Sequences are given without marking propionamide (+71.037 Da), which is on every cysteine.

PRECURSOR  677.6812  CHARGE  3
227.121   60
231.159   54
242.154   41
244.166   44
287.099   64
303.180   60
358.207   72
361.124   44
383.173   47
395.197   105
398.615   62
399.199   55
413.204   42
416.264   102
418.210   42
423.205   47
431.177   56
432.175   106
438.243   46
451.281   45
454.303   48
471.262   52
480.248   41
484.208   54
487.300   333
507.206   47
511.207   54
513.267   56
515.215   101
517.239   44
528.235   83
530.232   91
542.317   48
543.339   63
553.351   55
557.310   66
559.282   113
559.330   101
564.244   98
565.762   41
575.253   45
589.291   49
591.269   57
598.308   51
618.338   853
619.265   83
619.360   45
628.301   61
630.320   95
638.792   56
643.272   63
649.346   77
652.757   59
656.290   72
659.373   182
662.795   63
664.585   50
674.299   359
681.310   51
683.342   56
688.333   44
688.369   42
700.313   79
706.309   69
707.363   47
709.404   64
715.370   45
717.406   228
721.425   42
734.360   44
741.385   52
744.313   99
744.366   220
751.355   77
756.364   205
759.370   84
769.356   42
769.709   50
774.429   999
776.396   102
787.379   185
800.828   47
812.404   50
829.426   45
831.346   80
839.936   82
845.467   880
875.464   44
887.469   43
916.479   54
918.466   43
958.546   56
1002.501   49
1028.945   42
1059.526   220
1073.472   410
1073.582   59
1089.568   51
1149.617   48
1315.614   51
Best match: IESTQDLGNDLAGVMALQR
Match confidence: 99%
Alternatives: none found
Molecular formula: C84H143N25O31S
Precursor mass error: +5.7 ppm
Organism: Homo sapiens
Measured neutral mass: 2030.022 Da
Identified fragments:
303.180 → y2
416.264 → y3
487.300 → y4
618.338 → y5
717.406 → y6
774.429 → y7
845.467 → y8
958.546 → y9
1073.582 → y10
559.282 → b5
674.299 → b6
787.379 → b7
1073.472 → b10
471.262 → y9-NH3²⁺
413.204 → b4-H2O
656.290 → b6-H2O
287.099 → int(GND)
432.175 → int(STQD)

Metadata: The sample was prepared from Homo sapiens. Sample details: material: cerebral cortex; clinical group: Alzheimer disease; extract: sarkosyl-insoluble fraction. The peptides result from digestion with trypsin. The instrument in this experiment was timsTOF Pro.